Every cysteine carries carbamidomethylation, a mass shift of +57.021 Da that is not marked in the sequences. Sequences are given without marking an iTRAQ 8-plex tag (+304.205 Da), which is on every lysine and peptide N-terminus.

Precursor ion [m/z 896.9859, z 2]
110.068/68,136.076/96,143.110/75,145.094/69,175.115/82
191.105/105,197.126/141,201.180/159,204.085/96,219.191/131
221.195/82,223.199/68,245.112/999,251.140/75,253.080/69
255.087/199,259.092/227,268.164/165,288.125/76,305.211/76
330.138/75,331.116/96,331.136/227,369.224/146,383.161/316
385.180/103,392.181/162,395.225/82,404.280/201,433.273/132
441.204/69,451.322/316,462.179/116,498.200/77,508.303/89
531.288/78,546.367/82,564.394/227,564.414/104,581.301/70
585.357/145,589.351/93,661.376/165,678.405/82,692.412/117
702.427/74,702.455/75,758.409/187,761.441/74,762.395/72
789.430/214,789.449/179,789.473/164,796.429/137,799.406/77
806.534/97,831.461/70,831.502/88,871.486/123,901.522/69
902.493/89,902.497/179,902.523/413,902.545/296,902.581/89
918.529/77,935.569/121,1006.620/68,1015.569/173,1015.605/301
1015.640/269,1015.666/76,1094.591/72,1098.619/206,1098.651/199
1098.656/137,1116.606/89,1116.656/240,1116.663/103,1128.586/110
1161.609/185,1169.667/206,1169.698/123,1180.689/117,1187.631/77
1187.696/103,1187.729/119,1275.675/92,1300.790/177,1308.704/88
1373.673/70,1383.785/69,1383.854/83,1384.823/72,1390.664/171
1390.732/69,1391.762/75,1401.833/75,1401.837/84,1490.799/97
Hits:
1) QLDQLITALTFPE (secure)
Modifications: only the fixed ones | Monoisotopic mass: 1791.9925 Da | Matched intensity: 26% | Neutral mass: 1791.957 Da | Cleavage: one end was not made by the enzyme
Fragment matches: 245.112: y(2), 305.211: cleaved tag, 392.181: y(3), 433.273: b(1), 661.376: b(3), 761.441: a(4), 789.449: b(4), 902.523: b(5), 1015.605: b(6), 1098.651: b(7)-18, 1116.656: b(7), 1169.698: b(8)-18, 1187.696: b(8), 1300.790: b(9), 1384.823: b(10)-17, 1401.833: b(10)

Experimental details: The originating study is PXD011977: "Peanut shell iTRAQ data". Sample organism: Arachis hypogaea. Experimental condition: run type: fraction series; material: shell; extract: high-pH reversed-phase peptide fraction; itraq channels: mixed treatment conditions. enzyme=trypsin. The peptides were measured on TripleTOF 5600.